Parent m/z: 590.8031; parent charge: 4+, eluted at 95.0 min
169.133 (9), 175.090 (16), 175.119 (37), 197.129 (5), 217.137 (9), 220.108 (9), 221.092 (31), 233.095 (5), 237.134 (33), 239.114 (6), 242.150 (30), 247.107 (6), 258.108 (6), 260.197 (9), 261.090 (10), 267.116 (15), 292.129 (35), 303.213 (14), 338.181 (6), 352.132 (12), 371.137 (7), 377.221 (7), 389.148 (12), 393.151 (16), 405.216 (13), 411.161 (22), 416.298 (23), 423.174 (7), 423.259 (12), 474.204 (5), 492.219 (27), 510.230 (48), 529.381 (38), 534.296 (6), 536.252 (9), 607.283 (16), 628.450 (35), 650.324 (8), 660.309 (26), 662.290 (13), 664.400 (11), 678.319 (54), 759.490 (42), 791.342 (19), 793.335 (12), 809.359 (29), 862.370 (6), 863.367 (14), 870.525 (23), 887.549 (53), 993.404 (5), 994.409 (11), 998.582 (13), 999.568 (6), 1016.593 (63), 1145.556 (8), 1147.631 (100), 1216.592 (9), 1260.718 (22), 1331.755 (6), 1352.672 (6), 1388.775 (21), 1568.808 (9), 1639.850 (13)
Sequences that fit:
* VHTGDPAMYGAIMEQMVLLKR | very high
Formula: C103H170N28O29S3
Theoretical neutral mass: 2359.1851 Da
Explained intensity: 77%
Bonds covered: 18 of 20
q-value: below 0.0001
Neutral mass: 2359.183 Da
Residues the ladder does not order: V1-H2, G4-D5
Assigned peaks:
169.133 9 ?
175.090 16 ?
175.119 37 y1
197.129 5 ?
217.137 9 ?
220.108 9 ?
221.092 31 internal YG
233.095 5 internal ME-CO
237.134 33 b2
239.114 6 internal HT
242.150 30 internal GAI
247.107 6 ?
258.108 6 internal EQ
260.197 9 ?
261.090 10 internal ME
267.116 15 ?
292.129 35 internal YGA
303.213 14 y2
338.181 6 b3
352.132 12 internal MYG
371.137 7 internal MEQ-H2O
377.221 7 ?
389.148 12 internal MEQ
393.151 16 ?
405.216 13 ?
411.161 22 internal HTGD
416.298 23 y3
423.174 7 ?
423.259 12 ?
474.204 5 ?
492.219 27 b5-H2O
510.230 48 b5
529.381 38 y4
534.296 6 ?
536.252 9 ?
607.283 16 b6
628.450 35 y5
650.324 8 a7
660.309 26 b7-H2O
662.290 13 ?
664.400 11 ?
678.319 54 b7
759.490 42 y6
791.342 19 b8-H2O
793.335 12 ?
809.359 29 b8
862.370 6 ?
863.367 14 ?
870.525 23 y7-NH3
887.549 53 y7
993.404 5 ?
994.409 11 ?
998.582 13 y8-H2O
999.568 6 y8-NH3
1016.593 63 y8
1145.556 8 ?
1147.631 100 y9
1216.592 9 ?
1260.718 22 y10
1331.755 6 y11
1352.672 6 ?
1388.775 21 y12
1568.808 9 ?
1639.850 13 ?
Probably mixed in: MAGDRFDAEILQYIK [z=3] - 260.197 is y2; 423.259 is y3; 664.400 is y5; 793.335 is b7; 993.404 is b9

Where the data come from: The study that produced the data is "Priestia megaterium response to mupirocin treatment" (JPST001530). The sample comes from Priestia megaterium NBRC 15308 = ATCC 14581. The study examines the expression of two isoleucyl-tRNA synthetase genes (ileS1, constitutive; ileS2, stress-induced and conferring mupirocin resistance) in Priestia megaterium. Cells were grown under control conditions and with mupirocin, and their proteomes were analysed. Experimental condition: strain: NBRC 15308 (ATCC 14581). enzyme=trypsin. Tandem mass spectra were obtained on Q Exactive.